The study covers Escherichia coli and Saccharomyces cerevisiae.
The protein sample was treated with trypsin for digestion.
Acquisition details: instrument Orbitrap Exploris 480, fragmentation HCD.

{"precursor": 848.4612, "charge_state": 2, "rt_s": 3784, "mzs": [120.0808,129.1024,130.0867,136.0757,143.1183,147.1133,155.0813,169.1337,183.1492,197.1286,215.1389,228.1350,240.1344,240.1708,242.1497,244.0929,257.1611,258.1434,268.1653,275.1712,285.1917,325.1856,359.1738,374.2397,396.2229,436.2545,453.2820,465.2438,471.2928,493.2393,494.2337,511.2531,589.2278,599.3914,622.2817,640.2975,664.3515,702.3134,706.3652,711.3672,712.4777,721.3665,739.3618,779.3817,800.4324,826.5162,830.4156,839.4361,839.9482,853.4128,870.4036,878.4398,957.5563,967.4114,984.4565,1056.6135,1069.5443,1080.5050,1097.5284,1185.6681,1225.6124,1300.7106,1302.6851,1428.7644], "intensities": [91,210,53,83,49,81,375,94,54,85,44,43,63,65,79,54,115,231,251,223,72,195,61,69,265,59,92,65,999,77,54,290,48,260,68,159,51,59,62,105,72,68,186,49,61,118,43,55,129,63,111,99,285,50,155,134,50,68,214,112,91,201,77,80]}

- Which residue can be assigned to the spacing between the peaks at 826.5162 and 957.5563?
  The spacing of 131.0401 matches methionine (M), whose residue mass is 131.0405.

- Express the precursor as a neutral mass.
  1694.908 Da, where the mass equals 2 times (m/z − 1.00728).

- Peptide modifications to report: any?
  No modification to report.

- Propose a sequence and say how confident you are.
  PGLQDEVMNIKPVQK (confidence 99%)

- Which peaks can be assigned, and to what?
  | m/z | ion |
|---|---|
| 147.1133 | y1 |
| 275.1712 | y2 |
| 374.2397 | y3 |
| 471.2928 | y4 |
| 599.3914 | y5 |
| 712.4777 | y6 |
| 826.5162 | y7 |
| 957.5563 | y8 |
| 1056.6135 | y9 |
| 1185.6681 | y10 |
| 1300.7106 | y11 |
| 1428.7644 | y12 |
| 155.0813 | b2 |
| 268.1653 | b3 |
| 396.2229 | b4 |
| 511.2531 | b5 |
| 640.2975 | b6 |
| 739.3618 | b7 |
| 870.4036 | b8 |
| 984.4565 | b9 |
| 1097.5284 | b10 |
| 1225.6124 | b11 |
| 711.3672 | b13^2 |
| 129.1024 | y1-H2O |
| 130.0867 | y1-NH3 |
| 257.1611 | y2-H2O |
| 258.1434 | y2-NH3 |
| 453.2820 | y4-H2O |
| 706.3652 | y12-NH3^2 |
| 493.2393 | b5-H2O |
| 622.2817 | b6-H2O |
| 967.4114 | b9-NH3 |
| 1080.5050 | b10-NH3 |
| 240.1708 | a3 |
| 839.9482 | p-NH3^2 |
| 169.1337 | int(PV-CO) |
| 197.1286 | int(PV) |
| 228.1350 | int(NI) |
| 242.1497 | int(LQ) |
| 244.0929 | int(QD) |
| 325.1856 | int(PVQ) |
| 359.1738 | int(MNI) |

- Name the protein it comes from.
  Small ribosomal subunit protein uS5 (RPS2, P25443, Saccharomyces cerevisiae), residues 74 to 88.

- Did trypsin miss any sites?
  No missed sites.